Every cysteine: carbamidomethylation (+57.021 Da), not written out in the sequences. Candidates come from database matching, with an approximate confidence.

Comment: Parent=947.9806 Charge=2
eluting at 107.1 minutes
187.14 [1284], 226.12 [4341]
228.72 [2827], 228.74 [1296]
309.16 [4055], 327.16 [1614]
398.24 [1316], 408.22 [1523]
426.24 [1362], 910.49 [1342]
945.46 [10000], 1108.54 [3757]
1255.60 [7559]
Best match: TIPGATVFYPTDAVSAER (toss-up, 60%)
Peak annotations: y9 945.46 | y11 1255.60 | PGA internal 226.12 | y10 1108.54 | PGAT internal 327.16 | PGATV internal 426.24 | a2 187.14

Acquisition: Species sampled: Caenorhabditis elegans. Sample details: material: whole animals, neuronal proteins labelled by TurboID; genotype: pan-neuronal pkc-1(A160E) gain of function; pan-neuronal TurboID; time: young adult; extract: streptavidin-enriched proteins, total peptides. Peptides were produced with trypsin as the protease. MS2 spectra: HCD, acquired on Q Exactive HF.